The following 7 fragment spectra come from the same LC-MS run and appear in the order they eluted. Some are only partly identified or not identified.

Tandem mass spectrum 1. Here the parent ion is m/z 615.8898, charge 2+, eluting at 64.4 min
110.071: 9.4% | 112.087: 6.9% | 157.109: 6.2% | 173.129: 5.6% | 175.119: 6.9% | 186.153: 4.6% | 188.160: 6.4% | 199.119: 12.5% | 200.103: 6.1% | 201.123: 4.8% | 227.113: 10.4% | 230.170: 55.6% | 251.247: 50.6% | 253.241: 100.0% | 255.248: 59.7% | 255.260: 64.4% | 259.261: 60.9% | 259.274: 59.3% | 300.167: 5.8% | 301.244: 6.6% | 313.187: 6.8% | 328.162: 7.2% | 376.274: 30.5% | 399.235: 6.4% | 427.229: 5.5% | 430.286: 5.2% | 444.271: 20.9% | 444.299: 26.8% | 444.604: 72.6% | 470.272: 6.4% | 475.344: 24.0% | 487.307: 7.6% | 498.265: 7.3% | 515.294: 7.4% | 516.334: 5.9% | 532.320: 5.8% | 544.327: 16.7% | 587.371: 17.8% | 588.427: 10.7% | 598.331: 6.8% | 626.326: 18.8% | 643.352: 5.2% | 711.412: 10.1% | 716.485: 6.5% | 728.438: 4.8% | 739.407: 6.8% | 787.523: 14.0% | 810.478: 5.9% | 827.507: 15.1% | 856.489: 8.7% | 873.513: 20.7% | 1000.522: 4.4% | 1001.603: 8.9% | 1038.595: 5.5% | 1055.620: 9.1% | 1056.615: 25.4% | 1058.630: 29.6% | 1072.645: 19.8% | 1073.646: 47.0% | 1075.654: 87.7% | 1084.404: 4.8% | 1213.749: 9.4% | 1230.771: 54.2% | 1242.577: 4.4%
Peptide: RSTVAQIVK[+229.1629]
Posterior probability: 90%
PTMs: a TMT 6/10/11-plex tag on K9; Formula: C51[13C]4H100N15[15N]O15; Cleavages seen: 5 of 8; Source protein: ATP synthase subunit alpha (MGAL_10B056553, A0A8B6CRC1)
Annotation: 230.170 -> intact tag, 1230.771 -> parent, 376.274 -> y1, 475.344 -> y2, 626.326 -> b6-NH3, 787.523 -> y5, 588.427 -> y3, 227.113 -> b2-NH3, 515.294 -> b5, 498.265 -> b5-NH3, 328.162 -> b3-NH3, 112.087 -> Imm-R-NH3, 739.407 -> b7-NH3, 716.485 -> y4, 427.229 -> b4-NH3, 643.352 -> b6

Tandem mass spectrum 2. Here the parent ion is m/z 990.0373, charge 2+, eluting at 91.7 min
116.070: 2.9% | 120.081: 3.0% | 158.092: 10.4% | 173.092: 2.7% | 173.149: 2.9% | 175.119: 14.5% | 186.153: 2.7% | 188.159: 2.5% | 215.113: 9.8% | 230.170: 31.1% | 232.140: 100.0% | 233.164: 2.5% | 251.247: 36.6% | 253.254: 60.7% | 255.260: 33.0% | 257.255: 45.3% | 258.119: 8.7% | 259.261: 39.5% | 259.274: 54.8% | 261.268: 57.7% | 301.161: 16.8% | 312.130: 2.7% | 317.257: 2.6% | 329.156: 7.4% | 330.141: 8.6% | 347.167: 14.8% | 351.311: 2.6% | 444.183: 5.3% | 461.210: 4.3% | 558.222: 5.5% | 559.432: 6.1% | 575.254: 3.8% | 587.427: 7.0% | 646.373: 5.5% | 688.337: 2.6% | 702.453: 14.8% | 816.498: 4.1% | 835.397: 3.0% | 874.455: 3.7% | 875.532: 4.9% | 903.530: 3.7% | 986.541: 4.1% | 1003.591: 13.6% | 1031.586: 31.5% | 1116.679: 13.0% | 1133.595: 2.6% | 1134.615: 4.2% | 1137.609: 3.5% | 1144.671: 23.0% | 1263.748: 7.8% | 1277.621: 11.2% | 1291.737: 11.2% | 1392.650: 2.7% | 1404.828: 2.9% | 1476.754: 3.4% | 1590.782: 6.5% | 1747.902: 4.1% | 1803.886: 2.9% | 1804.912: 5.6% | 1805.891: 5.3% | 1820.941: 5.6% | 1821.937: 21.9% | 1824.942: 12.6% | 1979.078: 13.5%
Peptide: [+229.1629]-K[+229.1629]DNSQLFINNN[+0.9840]GR
Posterior probability: 99%
PTMs: a TMT 6/10/11-plex tag on the N-terminus, a TMT 6/10/11-plex tag on K1 and deamidation on N11; Formula: C79[13C]8H141N23[15N]2O27; Cleavages seen: 12 of 12; Source protein: Ig-like domain-containing protein (MGAL_10B033035, A0A8B6EE65)
Annotation: 232.140 -> y2, 1031.586 -> b5, 230.170 -> intact tag, 1144.671 -> b6, 347.167 -> y3, 702.453 -> b2, 175.119 -> y1, 1003.591 -> a5, 1979.078 -> parent, 1116.679 -> a6, 1277.621 -> y11, 1291.737 -> b7, 158.092 -> y1-NH3, 215.113 -> y2-NH3, 330.141 -> y3-NH3, 1263.748 -> a7, 329.156 -> y3-H2O, 587.427 -> b1, 559.432 -> a1, 646.373 -> b7++, 558.222 -> y5-NH3, 444.183 -> y4-NH3, 875.532 -> a4, 461.210 -> y4, 816.498 -> b3, 575.254 -> y5, 903.530 -> b4, 120.081 -> Imm-F, 835.397 -> y7, 1404.828 -> b8, 1392.650 -> y12, 688.337 -> y6

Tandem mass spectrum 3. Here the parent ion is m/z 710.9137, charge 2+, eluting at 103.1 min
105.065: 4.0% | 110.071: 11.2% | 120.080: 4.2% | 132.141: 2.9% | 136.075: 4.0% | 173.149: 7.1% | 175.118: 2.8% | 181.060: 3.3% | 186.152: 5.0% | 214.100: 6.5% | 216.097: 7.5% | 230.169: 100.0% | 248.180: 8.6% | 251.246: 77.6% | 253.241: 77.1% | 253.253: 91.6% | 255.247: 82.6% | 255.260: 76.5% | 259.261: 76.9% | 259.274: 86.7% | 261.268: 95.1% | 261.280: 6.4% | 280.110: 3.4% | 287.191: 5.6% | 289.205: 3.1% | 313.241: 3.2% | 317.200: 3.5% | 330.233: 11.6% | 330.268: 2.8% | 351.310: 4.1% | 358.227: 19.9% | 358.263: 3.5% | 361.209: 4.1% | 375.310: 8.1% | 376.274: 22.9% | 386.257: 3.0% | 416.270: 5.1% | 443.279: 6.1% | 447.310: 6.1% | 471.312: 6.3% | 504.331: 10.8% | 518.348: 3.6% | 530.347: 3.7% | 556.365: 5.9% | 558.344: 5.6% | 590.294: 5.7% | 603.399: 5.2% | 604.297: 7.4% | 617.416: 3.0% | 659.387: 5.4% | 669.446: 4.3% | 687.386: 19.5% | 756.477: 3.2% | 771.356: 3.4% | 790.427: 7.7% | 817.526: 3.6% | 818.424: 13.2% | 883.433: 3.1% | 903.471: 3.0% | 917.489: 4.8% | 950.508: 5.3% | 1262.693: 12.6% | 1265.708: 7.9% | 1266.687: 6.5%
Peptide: [+229.1629]-MDAGVTLQK[+229.1629]
Posterior probability: 50%
Alternative assignments: [+229.1629]-MQN[+0.9840]SLVAAK[+229.1629] 5%
More than one peptide fits the precursor and some of the fragments.
Annotation, taking the likeliest candidate: 230.169 -> intact tag, 376.274 -> y1, 504.331 -> y2, 604.297 -> b4, 917.489 -> b7, 361.209 -> b1, 817.526 -> y5, 358.263 -> y1-H2O, 617.416 -> y3

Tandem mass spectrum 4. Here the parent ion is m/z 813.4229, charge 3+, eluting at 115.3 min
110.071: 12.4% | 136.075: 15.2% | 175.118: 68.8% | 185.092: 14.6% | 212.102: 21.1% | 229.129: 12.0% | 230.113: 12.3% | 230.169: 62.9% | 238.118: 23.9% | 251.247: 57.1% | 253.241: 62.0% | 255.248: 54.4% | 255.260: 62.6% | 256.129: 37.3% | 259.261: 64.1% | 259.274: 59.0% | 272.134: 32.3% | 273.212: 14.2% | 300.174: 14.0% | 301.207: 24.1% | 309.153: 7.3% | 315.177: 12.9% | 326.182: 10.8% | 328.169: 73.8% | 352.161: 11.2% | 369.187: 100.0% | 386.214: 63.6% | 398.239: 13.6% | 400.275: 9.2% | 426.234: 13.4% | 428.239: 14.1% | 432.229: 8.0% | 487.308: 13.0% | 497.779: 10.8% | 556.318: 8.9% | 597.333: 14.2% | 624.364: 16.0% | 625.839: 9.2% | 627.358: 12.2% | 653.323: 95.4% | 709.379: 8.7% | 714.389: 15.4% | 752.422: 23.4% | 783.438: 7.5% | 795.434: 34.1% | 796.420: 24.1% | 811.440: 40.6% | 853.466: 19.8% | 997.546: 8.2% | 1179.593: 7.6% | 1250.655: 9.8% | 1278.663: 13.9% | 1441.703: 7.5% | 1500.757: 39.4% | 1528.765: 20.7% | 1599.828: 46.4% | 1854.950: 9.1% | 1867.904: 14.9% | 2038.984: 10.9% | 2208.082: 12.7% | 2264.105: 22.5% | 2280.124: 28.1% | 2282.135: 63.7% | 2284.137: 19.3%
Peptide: [+229.1629]-AVSHQLEYVYSVPSAAVPNR with a sodium ion in place of a proton (+21.982 Da) (unlocalised)
Posterior probability: 90%
Source protein: Uncharacterized protein (MGAL_10B060635, A0A8B6GB76)
Annotation: 369.187 -> y3-NH3, 175.118 -> y1, 386.214 -> y3, 230.169 -> intact tag, 811.440 -> y8, 1500.757 -> a11, 256.129 -> int. PSA, 272.134 -> y2-NH3, 301.207 -> b1, 238.118 -> int. PSA-H2O, 752.422 -> b5, 212.102 -> int. SAA-H2O, 1528.765 -> b11, 624.364 -> b4, 714.389 -> y7, 136.075 -> Imm-Y, 273.212 -> a1, 1278.663 -> b9, 426.234 -> int. PSAAV, 487.308 -> b3, 110.071 -> Imm-H, 230.113 -> int. SAA, 627.358 -> y6, 2038.984 -> y18, 400.275 -> b2, 556.318 -> y5, 997.546 -> y10, 1179.593 -> b8

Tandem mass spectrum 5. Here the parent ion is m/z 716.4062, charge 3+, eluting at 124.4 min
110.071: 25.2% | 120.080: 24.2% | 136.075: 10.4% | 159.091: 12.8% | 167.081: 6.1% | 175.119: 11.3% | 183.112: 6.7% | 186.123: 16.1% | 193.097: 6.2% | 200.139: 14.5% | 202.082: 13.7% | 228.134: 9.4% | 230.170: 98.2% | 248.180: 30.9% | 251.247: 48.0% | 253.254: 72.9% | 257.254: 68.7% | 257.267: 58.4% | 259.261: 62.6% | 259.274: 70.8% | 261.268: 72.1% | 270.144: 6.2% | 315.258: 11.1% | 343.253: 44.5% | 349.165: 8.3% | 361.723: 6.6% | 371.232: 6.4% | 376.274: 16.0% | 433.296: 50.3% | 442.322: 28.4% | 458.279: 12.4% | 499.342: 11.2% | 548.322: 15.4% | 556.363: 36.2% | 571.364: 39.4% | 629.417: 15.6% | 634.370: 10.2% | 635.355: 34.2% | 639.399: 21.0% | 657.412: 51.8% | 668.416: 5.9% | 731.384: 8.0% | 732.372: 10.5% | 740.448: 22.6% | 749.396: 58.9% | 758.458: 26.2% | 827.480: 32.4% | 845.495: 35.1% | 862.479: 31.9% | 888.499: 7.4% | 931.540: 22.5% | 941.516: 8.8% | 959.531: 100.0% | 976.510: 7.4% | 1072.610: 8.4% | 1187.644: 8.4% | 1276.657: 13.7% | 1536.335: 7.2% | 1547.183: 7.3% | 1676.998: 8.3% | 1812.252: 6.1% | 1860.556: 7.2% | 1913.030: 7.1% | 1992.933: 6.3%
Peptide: [+229.1629]-IVGGTTSNINVLNSN[+0.9840]GK[+229.1629]
Posterior probability: 99%
PTMs: a TMT 6/10/11-plex tag on the N-terminus, deamidation on N15 and a TMT 6/10/11-plex tag on K17; Formula: C86[13C]8H161N23[15N]2O31; Cleavages seen: 15 of 16; Source protein: Hemicentin (MGAL_10B047027, A0A8B6FU41)
Annotation: 959.531 -> b8, 230.170 -> intact tag, 749.396 -> y5, 657.412 -> b5, 433.296 -> y2, 343.253 -> b1, 556.363 -> b4, 845.495 -> b7, 635.355 -> y4, 827.480 -> b7-H2O, 862.479 -> y6, 442.322 -> b2, 758.458 -> b6, 740.448 -> b6-H2O, 931.540 -> a8, 639.399 -> b5-H2O, 376.274 -> y1, 629.417 -> a5, 548.322 -> y3, 200.139 -> int. NI-CO, 202.082 -> int. SN, 499.342 -> b3, 315.258 -> a1, 732.372 -> y5-NH3, 228.134 -> int. NI, 941.516 -> b8-H2O, 1072.610 -> b9, 731.384 -> y5-H2O

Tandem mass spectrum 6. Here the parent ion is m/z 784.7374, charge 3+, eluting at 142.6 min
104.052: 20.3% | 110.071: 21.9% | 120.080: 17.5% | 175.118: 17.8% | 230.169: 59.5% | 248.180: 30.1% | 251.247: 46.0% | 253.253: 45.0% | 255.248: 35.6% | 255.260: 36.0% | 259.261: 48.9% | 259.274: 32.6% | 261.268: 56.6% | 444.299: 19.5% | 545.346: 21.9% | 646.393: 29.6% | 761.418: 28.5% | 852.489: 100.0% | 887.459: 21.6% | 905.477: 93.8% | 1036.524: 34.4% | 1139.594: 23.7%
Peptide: [+229.1629]-TLTTN[+0.9840]GSMISAEPSLISM[+15.9949]PR
Posterior probability: 75%
Alternative assignments: [+229.1629]-TLTTN[+0.9840]GSM[+15.9949]ISAEPSLISMPR 10%
These differ only in where the modification sits.
Source protein: Uncharacterized protein (MGAL_10B016697, A0A8B6FPE6)
Annotation, taking the likeliest candidate: 852.489 -> y8-CH4SO, 905.477 -> b7, 230.169 -> intact tag, 646.393 -> b4, 761.418 -> b5, 1139.594 -> y11-CH4SO, 545.346 -> b3, 887.459 -> b7-H2O, 104.052 -> Imm-M, 444.299 -> b2, 175.118 -> y1

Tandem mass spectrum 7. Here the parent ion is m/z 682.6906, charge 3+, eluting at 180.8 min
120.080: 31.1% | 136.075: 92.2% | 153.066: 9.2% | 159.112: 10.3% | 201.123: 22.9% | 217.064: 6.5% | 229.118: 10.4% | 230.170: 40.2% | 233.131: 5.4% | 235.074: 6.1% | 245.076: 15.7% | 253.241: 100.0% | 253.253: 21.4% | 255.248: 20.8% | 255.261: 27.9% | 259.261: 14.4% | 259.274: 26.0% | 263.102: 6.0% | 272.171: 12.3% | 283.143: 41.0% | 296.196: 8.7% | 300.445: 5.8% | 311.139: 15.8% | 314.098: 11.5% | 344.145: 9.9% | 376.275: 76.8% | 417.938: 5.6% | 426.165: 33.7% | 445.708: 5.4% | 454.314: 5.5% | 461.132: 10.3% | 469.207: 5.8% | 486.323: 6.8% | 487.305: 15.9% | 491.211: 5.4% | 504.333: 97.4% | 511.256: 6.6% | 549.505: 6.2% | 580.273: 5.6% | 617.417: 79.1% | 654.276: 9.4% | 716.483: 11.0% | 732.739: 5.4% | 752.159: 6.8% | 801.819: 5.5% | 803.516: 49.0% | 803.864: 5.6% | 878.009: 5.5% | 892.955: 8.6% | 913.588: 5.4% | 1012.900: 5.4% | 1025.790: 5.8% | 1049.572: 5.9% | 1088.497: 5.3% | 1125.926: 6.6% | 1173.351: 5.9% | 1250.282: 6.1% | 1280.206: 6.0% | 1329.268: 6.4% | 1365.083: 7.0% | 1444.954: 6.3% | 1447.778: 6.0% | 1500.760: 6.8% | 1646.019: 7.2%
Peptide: YFDLDESM[+15.9949]LLSVIQK[+229.1629]
Posterior probability: 99%
PTMs: oxidation on M8 and a TMT 6/10/11-plex tag on K15; Formula: C90[13C]4H149N18[15N]O29S; Cleavages seen: 8 of 14; Source protein: Vitellogenin (MGAL_10B083961, A0A8B6F3S5)
Annotation: 504.333 -> y2, 136.075 -> Imm-Y, 617.417 -> y3, 376.275 -> y1, 803.516 -> y5, 283.143 -> a2, 230.170 -> intact tag, 426.165 -> b3, 120.080 -> Imm-F, 201.123 -> int. LS, 487.305 -> y2-NH3, 311.139 -> b2, 245.076 -> int. DE, 716.483 -> y4, 229.118 -> int. DL, 344.145 -> int. DLD, 654.276 -> b5, 486.323 -> y2-H2O, 217.064 -> int. SM[+15.9949]-H2O, 235.074 -> int. SM[+15.9949], 263.102 -> int. FD, 491.211 -> int. FDLD

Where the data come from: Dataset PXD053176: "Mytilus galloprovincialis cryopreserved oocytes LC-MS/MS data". The sample originates from Mytilus galloprovincialis. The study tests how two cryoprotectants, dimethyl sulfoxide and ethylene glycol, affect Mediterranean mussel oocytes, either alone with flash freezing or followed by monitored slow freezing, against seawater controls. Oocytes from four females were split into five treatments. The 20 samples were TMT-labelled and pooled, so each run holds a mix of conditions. The protease here was trypsin. The experiment used LTQ Orbitrap Elite as its mass spectrometer.